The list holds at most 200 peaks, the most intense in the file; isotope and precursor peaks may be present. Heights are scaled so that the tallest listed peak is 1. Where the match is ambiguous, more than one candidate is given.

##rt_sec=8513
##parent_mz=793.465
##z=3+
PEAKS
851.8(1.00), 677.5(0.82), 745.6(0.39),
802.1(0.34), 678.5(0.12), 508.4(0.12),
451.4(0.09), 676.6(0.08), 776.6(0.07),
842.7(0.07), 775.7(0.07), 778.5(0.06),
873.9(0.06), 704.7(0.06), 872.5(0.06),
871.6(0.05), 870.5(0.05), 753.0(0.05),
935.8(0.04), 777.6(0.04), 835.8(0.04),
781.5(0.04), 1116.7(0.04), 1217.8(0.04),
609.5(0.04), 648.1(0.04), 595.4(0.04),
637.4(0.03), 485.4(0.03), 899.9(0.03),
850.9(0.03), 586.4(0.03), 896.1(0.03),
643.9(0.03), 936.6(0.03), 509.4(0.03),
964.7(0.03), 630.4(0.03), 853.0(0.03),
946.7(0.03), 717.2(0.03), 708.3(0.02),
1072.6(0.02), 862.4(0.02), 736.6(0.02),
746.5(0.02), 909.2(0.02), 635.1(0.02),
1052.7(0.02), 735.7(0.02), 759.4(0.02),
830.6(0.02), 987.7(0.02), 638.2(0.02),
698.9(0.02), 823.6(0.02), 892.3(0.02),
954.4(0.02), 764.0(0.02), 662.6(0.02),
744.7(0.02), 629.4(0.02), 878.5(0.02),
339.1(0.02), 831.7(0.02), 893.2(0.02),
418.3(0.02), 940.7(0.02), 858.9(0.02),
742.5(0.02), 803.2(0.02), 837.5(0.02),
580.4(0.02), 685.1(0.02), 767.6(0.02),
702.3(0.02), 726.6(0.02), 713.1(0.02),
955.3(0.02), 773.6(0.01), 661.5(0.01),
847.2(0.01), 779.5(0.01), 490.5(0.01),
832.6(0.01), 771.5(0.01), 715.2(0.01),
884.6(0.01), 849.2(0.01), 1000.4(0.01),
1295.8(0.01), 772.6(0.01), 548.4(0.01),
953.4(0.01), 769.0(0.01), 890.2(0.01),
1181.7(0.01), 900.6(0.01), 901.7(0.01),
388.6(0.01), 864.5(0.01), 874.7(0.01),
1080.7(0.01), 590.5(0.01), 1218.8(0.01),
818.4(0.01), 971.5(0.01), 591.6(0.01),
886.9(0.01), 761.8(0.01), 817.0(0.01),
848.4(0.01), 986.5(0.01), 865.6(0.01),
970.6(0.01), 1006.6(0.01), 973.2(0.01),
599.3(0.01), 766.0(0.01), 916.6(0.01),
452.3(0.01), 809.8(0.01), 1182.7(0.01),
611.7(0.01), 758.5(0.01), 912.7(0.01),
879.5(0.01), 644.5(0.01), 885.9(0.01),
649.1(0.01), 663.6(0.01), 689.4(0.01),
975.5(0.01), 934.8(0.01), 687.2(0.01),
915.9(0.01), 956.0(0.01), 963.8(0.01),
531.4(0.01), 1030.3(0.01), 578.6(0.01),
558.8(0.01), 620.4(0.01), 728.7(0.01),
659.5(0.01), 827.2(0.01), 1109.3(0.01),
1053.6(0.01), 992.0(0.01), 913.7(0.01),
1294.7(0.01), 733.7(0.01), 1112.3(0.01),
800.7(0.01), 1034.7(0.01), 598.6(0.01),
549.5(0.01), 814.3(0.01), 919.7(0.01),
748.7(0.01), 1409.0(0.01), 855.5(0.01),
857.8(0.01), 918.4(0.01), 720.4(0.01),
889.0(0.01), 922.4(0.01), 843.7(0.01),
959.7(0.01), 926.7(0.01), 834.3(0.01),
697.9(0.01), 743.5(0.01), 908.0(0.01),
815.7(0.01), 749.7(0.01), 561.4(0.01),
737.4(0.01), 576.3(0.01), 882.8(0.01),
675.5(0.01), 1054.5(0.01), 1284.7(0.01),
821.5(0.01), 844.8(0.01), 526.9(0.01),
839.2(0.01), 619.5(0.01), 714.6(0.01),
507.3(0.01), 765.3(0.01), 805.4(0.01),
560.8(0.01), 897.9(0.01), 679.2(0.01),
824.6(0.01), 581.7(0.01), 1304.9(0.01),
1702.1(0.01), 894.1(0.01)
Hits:
* [TMTpro]-ILVELDETSQGLVPEK[TMTpro] (prob. 99%)
Formula: C94[13C]14H182N20[15N]4O34
Backbone bonds with an ion: 9 of 15
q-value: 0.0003
Neutral mass: 2377.373 Da
Residues whose order the peaks leave open: I1-V3, E4-D6, S9-Q10, P14-E15
Marked peaks:
mz,ion
451.4,y1+
677.5,y3+
776.6,y4+
946.7,y6+
630.4,b3+
987.7,b6+
1116.7,b7+
1217.8,b8+
609.5,b8++
717.2,b10++
745.6,b11++
802.1,b12++
851.8,b13++
964.7,b15++
871.6,y5-H2O+
736.6,b11-H2O++
452.3,y1+ M+1
678.5,y3+ M+1
777.6,y4+ M+1
1218.8,b8+ M+1

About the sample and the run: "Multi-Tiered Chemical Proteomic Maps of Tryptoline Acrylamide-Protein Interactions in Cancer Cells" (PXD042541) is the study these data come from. Taxonomy: Homo sapiens. Human cancer cells treated with alkynylated stereoprobes; labelled proteins enriched and analysed by multiplexed chemoproteomic LC-MS/MS on Orbitrap Fusion/Eclipse. Conditions of this sample: strain: Ramos; material: cells. Digestion was done with trypsin. Fragmentation used: CID. Fragments were measured at unit resolution, so match them within 0.5 m/z.